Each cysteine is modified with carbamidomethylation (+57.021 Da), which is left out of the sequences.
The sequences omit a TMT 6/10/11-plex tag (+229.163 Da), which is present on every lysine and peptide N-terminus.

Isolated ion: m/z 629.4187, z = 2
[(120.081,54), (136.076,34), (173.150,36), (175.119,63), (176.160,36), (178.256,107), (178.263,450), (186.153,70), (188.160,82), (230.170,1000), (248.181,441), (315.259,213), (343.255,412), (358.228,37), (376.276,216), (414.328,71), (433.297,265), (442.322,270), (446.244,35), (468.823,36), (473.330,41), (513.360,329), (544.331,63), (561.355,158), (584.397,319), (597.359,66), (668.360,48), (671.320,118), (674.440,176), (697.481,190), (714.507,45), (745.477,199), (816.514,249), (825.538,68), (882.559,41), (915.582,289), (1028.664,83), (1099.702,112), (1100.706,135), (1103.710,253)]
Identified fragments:
  376.276 y1
  433.297 y2
  561.355 y3
  674.440 y4
  745.477 y5
  816.514 y6
  915.582 y7
  343.255 b1
  442.322 b2
  513.360 b3
  584.397 b4
  697.481 b5
  825.538 b6
  882.559 b7
  544.331 y3-NH3
  315.259 a1
  414.328 a2
  230.170 intact tag
Peptide: LVAALQGK
Estimated probability: 0.99
Other candidates: n/a
Elemental formula: C52[13C]8H106N12[15N]2O14 | Precursor error: +0.5 ppm | Backbone bonds with an ion: 7 of 7 | Measured neutral mass: 1256.823 Da | Order not shown by the fragments: none

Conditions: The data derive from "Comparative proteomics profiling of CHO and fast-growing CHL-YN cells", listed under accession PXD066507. Origin (species): Cricetulus griseus. The sample: tmt channels: CHO-K1-IgG cells, CHL-YN-IgG cells, lung tissue (triplicates); fraction: 23. The protease here was trypsin. Fragmentation: HCD; instrument: Orbitrap Fusion Lumos.